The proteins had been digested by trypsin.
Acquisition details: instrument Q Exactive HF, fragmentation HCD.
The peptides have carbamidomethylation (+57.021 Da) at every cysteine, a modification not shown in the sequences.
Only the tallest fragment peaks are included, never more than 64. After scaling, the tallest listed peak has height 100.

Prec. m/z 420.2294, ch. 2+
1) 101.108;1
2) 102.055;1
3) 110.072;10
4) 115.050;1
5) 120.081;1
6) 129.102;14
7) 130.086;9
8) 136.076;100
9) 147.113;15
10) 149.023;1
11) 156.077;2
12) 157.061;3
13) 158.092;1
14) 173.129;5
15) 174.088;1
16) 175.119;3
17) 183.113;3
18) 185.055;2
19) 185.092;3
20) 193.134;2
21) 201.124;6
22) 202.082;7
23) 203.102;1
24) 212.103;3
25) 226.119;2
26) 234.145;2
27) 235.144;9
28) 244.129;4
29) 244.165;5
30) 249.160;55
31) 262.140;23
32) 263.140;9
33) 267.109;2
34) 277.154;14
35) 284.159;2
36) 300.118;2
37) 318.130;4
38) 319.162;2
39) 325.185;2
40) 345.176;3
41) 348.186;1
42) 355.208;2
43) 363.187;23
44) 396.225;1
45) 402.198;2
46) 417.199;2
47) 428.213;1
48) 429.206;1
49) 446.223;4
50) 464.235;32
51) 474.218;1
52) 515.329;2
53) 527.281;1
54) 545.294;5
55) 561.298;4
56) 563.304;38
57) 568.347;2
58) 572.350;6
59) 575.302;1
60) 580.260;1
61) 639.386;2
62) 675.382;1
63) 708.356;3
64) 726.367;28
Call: IYVTTDK
Confidence: 99%
Mods: none | Elemental formula: C38H62N8O13 | Theoretical neutral mass: 838.4436 Da | Precursor mass error: +0.7 ppm | Share of listed intensity explained: 83% | Bond coverage: 6 of 6 | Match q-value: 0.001 | Neutral mass: 838.444 Da | Residues the ladder does not order: none
Peak annotations: 136.08 [imm(Y)], 249.16 [a2], 563.30 [y5], 464.24 [y4], 726.37 [y6], 262.14 [y2], 363.19 [y3], 147.11 [y1], 129.10 [y1-18], 277.15 [b2], 263.14 [int(YV)], 235.14 [int(YV-28)], 130.09 [y1-17], 201.12 [int(VT)], 173.13 [int(VT-28)], 545.29 [y5-18], 244.13 [y2-18], 318.13 [int(TTD)], 446.22 [y4-18], 183.11 [int(VT-18)], 185.09 [int(TT-18)], 345.18 [y3-18], 708.36 [y6-18], 417.20 [int(VTTD)], 300.12 [int(TTD-18)], 101.11 [imm(K)], 203.10 [int(TT)]